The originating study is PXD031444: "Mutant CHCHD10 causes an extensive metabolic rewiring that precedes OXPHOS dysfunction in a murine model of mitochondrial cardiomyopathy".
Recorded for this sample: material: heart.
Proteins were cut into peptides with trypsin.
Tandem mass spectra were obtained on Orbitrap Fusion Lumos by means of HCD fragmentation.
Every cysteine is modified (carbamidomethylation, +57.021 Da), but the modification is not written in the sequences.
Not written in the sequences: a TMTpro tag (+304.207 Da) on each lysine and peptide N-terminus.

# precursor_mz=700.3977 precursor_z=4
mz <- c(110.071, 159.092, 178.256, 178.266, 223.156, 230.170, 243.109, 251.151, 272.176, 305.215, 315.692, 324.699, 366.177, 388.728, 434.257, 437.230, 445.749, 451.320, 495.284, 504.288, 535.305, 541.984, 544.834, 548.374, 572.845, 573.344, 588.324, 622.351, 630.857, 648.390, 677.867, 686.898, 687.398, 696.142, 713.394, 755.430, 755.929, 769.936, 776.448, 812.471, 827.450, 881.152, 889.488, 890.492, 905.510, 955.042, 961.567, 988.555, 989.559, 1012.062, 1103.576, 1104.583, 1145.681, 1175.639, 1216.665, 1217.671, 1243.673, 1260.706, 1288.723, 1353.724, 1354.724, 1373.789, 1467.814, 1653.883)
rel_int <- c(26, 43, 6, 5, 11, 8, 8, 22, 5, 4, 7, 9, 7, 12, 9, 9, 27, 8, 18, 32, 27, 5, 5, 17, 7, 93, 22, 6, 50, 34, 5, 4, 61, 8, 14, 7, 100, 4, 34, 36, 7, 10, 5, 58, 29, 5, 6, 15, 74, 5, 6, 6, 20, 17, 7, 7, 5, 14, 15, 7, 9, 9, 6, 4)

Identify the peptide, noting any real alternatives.
ETLQNVWIHLDGPGVMRPK (confidence 0.99)

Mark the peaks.
  755.929 y11(2+)
  573.344 y8(2+)
  989.559 b6
  687.398 y10(2+)
  890.492 b5
  630.857 y9(2+)
  159.092 imm. W
  812.471 y12(2+)
  648.390 b3
  776.448 b4
  504.288 y11(3+)
  905.510 y13(2+)
  535.305 b2
  110.071 imm. H
  251.151 internal IH
  1145.681 y8
  548.374 y2
  1175.639 b7
  1288.723 b8
  1260.706 y9
  713.394 b9(2+)
  223.156 internal IH-CO
  434.257 b1
  437.230 internal WIH
  1373.789 y10
  243.109 internal QN
  696.142 precursor-NH3(4+)
  451.320 y1
  827.450 b11(2+)
  366.177 internal HLD
  755.430 y17(3+)
  961.567 a6
  544.834 y7(2+)
  1012.062 y15(2+)
  1243.673 y9-NH3
  955.042 y14(2+)
  541.984 y12(3+)
  305.215 whole tag
  769.936 b10(2+)
  1653.883 b11